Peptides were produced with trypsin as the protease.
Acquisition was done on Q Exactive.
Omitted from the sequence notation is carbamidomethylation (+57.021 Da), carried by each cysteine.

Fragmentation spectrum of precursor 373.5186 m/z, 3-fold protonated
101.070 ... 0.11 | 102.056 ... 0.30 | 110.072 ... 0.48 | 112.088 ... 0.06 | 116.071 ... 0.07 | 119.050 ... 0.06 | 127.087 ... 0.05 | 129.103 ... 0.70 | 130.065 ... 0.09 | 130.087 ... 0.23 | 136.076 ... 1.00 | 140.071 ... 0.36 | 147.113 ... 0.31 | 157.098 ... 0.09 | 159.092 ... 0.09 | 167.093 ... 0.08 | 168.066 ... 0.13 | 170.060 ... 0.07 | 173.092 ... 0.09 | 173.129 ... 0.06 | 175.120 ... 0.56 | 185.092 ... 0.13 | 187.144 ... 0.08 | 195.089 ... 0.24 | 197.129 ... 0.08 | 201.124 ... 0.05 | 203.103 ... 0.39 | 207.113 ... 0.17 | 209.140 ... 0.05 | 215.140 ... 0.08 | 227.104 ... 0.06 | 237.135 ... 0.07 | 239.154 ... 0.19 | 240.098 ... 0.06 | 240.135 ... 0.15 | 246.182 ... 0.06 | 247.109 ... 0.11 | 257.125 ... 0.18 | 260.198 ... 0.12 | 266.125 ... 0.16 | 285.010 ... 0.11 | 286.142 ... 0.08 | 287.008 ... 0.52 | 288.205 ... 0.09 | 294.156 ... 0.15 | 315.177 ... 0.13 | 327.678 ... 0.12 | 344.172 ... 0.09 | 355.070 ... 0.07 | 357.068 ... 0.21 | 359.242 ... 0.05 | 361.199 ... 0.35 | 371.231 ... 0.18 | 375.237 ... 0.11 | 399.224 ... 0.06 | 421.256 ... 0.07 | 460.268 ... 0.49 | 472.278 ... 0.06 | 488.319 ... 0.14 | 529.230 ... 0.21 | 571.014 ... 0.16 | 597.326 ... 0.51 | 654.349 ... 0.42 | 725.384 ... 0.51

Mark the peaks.
175.120 y(1)
361.199 y(2)
460.268 y(3)
597.326 y(4)
654.349 y(5)
327.678 y(5)²⁺
725.384 y(6)
344.172 y(2)-NH3
203.103 a(2)
167.093 int(GH-CO)
195.089 int(GH)
209.140 int(HV-CO)
237.135 int(HV)
266.125 int(AGH)
294.156 int(GHV)
102.056 immonium E
110.072 immonium H
112.088 immonium R-NH3
136.076 immonium Y
159.092 immonium W

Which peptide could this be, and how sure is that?
TEYAGHVWR
Conf.: 99%
Not ruled out: -

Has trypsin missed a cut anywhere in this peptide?
Zero missed sites.

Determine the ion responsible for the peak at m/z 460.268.
m/z: 460.268 | Ion: y(3) | Description: the last 3 residues (VWR), charge 1+

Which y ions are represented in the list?
y1, y2, y3, y4, y5 and y6.

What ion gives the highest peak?
Assignment for m/z 136.076: immonium Y, i.e. the immonium ion of tyrosine.